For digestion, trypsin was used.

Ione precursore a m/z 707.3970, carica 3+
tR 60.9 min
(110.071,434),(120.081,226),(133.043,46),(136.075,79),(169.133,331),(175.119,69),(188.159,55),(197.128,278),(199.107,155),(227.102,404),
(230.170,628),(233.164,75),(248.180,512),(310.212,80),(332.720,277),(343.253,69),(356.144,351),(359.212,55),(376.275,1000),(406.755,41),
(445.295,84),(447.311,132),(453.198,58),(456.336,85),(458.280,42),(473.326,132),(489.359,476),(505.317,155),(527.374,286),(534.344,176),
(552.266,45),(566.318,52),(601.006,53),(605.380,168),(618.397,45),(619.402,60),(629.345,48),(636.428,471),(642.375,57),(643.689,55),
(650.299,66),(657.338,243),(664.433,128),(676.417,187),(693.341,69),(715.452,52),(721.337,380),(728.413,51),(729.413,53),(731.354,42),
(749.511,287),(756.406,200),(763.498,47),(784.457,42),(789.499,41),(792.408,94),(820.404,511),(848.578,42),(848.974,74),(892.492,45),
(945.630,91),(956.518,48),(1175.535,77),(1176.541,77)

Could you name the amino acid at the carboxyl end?
Residue: lysine (K).

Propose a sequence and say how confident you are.
[TMT6plex]-EM[Oxidation]GSAVPEEPVLFIK[TMT6plex]
Chance of being right: 99%

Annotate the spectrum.
120.081 immonium F, 230.170 whole tag, 310.212 int(PVL), 356.144 int(PEE), 359.212 b1, 376.275 y1, 453.198 int(PEEP), 489.359 y2, 552.266 int(PEEPV), 619.402 y3-NH3, 636.428 y3, 642.375 y9-NH3 2+, 650.299 b4, 657.338 b5-CH4SO, 693.341 a5, 721.337 b5, 749.511 y4, 756.406 b6-CH4SO, 792.408 a6, 820.404 b6, 848.578 y5, 945.630 y6, 1175.535 b9, 1176.541 b9 iso1

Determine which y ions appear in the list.
y1, y2, y3, y4, y5 and y6.